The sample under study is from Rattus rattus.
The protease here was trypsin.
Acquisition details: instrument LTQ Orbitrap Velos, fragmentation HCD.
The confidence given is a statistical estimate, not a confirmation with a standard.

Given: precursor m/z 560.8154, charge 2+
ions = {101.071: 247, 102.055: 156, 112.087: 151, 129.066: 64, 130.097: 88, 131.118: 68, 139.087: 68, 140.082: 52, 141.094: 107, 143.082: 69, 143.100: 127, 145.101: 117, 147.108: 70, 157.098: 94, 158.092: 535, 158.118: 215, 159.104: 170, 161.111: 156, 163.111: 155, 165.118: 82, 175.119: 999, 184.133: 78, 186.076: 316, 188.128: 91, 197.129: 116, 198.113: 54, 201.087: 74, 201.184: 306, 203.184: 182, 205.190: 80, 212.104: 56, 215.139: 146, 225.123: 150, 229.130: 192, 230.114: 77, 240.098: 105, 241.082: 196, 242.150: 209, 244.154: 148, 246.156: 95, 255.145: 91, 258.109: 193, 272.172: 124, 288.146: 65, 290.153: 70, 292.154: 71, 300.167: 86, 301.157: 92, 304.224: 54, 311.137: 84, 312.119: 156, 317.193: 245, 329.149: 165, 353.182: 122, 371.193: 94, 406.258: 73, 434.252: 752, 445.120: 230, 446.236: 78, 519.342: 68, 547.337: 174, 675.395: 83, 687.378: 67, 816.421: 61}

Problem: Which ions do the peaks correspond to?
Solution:
* 101.071 = immonium Q
* 102.055 = immonium E
* 112.087 = immonium R-NH3
* 158.092 = y1-NH3
* 175.119 = y1
* 229.130 = y2-NH3
* 246.156 = y2
* 300.167 = y3-NH3
* 311.137 = internal QEA-H2O
* 317.193 = y3
* 329.149 = internal QEA
* 353.182 = internal LQE-H2O
* 371.193 = internal LQE
* 406.258 = a1
* 434.252 = b1
* 446.236 = y4
* 519.342 = a2
* 547.337 = b2
* 675.395 = b3
* 687.378 = y6

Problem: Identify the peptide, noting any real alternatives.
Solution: [iTRAQ8plex]-ELQEAAR
ID confidence: very strong

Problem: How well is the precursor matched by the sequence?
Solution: By calculation the m/z is 560.8168, which means an error of -2.5 ppm.

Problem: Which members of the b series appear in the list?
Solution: b1, b2 and b3.